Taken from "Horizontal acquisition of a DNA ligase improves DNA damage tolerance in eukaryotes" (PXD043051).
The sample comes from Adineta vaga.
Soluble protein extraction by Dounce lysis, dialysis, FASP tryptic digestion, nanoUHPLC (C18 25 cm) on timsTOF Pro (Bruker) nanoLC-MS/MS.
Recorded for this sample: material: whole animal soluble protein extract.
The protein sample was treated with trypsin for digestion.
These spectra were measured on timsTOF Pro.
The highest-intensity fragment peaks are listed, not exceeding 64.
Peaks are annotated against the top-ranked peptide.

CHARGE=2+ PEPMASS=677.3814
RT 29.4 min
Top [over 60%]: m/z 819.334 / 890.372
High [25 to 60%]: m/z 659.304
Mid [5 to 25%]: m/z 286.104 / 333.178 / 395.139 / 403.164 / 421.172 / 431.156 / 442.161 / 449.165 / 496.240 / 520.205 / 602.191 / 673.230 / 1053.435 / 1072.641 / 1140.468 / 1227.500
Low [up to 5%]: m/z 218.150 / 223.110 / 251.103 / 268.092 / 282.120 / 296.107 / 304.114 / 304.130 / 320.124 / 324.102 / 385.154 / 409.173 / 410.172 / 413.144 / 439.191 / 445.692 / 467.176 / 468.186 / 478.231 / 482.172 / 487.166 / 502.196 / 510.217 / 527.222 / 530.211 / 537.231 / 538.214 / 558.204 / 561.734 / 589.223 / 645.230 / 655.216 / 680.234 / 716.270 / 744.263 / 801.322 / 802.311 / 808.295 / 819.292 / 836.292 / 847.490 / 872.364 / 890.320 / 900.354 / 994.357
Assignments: no ion series assigned
Best match: not identified